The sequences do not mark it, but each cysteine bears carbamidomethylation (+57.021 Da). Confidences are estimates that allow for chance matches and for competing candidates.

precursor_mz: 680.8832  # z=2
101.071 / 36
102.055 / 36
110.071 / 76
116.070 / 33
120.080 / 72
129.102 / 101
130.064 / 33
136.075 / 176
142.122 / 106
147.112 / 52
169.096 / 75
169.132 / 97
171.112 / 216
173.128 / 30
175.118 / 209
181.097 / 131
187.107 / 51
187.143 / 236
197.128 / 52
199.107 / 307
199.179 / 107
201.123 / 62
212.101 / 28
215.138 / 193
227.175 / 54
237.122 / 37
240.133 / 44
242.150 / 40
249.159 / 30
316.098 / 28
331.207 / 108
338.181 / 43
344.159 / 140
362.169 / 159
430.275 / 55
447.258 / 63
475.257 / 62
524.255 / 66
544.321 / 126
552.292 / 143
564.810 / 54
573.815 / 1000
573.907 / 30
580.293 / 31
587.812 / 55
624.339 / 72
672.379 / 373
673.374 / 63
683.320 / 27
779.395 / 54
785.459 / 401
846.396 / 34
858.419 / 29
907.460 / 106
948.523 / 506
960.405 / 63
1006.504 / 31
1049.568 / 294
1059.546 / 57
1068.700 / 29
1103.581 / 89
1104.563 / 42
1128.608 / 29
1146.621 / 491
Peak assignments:
175.118 y_1+ +R
331.207 y_3+ +GV
430.275 y_4+ +V
544.321 y_5+ +N
672.379 y_6+ +Q
785.459 y_7+ +I
948.523 y_8+ +Y
1049.568 y_9+ +T
1146.621 y_10+ +P
573.815 y_10++
624.339 y_11++ +T
215.138 b_2+ +IT
1128.608 y_10-H2O+
564.810 y_10-H2O++
197.128 b_2-H2O+
187.143 a_2+
171.112 internal TP-CO
181.097 internal TP-H2O
199.107 internal TP
242.150 internal IQ
344.159 internal PTY-H2O
362.169 internal PTY
101.071 imm. Q
136.075 imm. Y
Ranked matches:
* ITPTYIQNVGVR | secure, 99%
PTMs: none; Formula: C61H101N17O18; Calculated mass: 1359.7510 Da; Error: +0.6 ppm; Matched intensity: 70%; Cleavages seen: 10 of 11; From protein: PPIase cyclophilin-type domain-containing protein (Mp_6g17300, A0AAF6BSZ6); Residues: 152-163; Neutral mass: 1359.752 Da; Order not fixed by the main ion series: G10-V11

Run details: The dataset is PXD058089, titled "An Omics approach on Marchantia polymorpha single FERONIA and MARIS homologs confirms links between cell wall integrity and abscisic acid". Origin (species): Marchantia polymorpha. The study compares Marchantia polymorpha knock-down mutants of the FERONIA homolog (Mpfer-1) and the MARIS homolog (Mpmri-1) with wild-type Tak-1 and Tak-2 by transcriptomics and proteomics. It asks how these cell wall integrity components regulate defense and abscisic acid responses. Experimental condition: run type: fraction series; material: thallus with rhizoids; pooled conditions: Tak-1, Tak-2, Mpfer-1, Mpmri-1; extract: strong cation exchange fractionation; fraction: SCX fraction 8. Proteins were proteolysed with trypsin. The measurements used Q Exactive Plus as the mass spectrometer and HCD for fragmentation.